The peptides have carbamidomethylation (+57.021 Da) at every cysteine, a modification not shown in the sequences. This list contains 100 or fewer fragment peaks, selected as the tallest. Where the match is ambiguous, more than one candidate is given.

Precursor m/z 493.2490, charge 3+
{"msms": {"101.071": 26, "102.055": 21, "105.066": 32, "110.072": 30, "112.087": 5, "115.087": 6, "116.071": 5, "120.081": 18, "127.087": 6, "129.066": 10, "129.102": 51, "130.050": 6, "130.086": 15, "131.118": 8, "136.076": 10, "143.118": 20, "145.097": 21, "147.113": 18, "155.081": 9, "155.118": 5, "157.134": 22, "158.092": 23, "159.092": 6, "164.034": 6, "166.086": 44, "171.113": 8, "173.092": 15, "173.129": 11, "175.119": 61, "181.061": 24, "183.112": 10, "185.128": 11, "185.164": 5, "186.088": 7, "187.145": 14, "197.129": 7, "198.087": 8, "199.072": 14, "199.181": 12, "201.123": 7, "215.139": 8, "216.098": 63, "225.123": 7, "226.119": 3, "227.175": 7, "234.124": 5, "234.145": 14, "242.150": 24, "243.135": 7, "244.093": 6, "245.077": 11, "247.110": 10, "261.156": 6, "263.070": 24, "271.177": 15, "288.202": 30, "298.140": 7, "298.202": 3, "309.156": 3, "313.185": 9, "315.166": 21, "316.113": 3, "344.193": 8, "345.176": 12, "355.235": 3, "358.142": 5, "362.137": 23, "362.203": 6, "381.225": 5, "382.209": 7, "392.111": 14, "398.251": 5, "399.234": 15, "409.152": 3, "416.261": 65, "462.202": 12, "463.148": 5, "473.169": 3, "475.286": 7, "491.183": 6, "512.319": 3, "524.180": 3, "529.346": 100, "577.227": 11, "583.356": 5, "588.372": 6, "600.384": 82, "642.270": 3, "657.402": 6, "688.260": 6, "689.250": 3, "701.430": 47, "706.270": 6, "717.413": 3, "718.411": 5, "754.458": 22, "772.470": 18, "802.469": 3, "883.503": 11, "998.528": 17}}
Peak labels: y1 +R 175.119 | y2 +L 288.202 | y3 +Q 416.261 | y4 +L 529.346 | y5 +A 600.384 | y6 +T 701.430 | y7 +A 772.470 | b2 +SQ 216.098 | b3 +V 315.166 | b4 +M[+15.9949] 462.202 | b5 +D 577.227 | b6 +E 706.270 | y1-NH3 158.092 | y2-NH3 271.177 | y3-H2O 398.251 | y3-NH3 399.234 | y4-NH3 512.319 | y5-NH3 583.356 | y7-H2O 754.458 | y8-H2O 883.503 | y9-H2O 998.528 | b2-H2O 198.087 | b2-NH3 199.072 | b3-NH3 298.140 | b6-CH4SO 642.270 | b6-H2O 688.260 | b6-NH3 689.250 | AT-CO internal 145.097 | AT-H2O internal 155.081 | AL-CO internal 157.134 | AT internal 173.092 | AL internal 185.128 | LQ internal 242.150 | DE internal 245.077 | VM[+15.9949] internal 247.110 | M[+15.9949]D internal 263.070 | ALQ internal 313.185 | DEA internal 316.113 | LQL internal 355.235 | VM[+15.9949]D internal 362.137 | M[+15.9949]DE internal 392.111 | M[+15.9949]DEA internal 463.148 | VM[+15.9949]DE internal 491.183 | imm Q 101.071 | imm E 102.055 | imm R-NH3 112.087
Suggested sequence: SQVM[+15.9949]DEATALQLR [very high]
Mods: oxidation on M4
Calculated mass: 1476.7242 Da
Matched intensity: 63%
Protein match: Plectin (PLEC, Q15149)
Taxon: Homo sapiens

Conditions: organism=Homo sapiens. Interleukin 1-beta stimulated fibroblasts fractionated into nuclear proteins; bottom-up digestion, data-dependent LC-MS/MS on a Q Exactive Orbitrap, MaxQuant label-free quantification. Recorded for this sample: material: fibroblast cells; treatment: interleukin 1-beta; extract: nuclear protein fraction; method: data-dependent LC-MS/MS, Q Exactive, label-free. Digestion protease: trypsin. Spectra were acquired by HCD fragmentation.